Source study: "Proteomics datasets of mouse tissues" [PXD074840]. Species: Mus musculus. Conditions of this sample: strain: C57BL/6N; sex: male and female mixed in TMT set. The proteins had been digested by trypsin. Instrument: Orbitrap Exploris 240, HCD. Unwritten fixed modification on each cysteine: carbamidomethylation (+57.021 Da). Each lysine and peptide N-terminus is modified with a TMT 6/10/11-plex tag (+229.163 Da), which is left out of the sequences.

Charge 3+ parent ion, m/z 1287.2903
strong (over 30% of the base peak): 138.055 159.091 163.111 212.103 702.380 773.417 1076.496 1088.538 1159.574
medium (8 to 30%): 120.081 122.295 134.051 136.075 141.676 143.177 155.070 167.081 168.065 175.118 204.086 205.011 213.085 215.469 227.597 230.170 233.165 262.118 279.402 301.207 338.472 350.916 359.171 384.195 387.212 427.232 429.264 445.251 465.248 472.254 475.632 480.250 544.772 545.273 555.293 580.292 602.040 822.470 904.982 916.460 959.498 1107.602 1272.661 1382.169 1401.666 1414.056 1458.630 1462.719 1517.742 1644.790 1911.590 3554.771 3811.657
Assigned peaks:
120.081,F immonium
159.091,W immonium
175.118,y1
212.103,internal-PN
213.085,internal-PD
230.170,tag ion
262.118,internal-NF
301.207,b1
359.171,internal-PNF
429.264,b2
445.251,y4
472.254,internal-LPNF
702.380,b4
773.417,b5
916.460,y8
959.498,b6
1076.496,y9
1088.538,b7
1159.574,b8
1272.661,b9
1401.666,y12
1644.790,b12
Proposed peptide: AQCLAWEALEDQLPNFLTELPDCPCTLAQAR
How sure: 90%
Chemical formula: C165[13C]4H264N43[15N]O53S3 | Precursor error: -2.4 ppm | Explained intensity: 51% | Protein match: Sushi domain-containing protein 2 (Susd2, Q9DBX3) | Residues: 288-318 | Species: Mus musculus | Residues whose order the peaks leave open: C3-L4, E10-Q12, L13-E19, L20-D22, P24-L27, A28-A30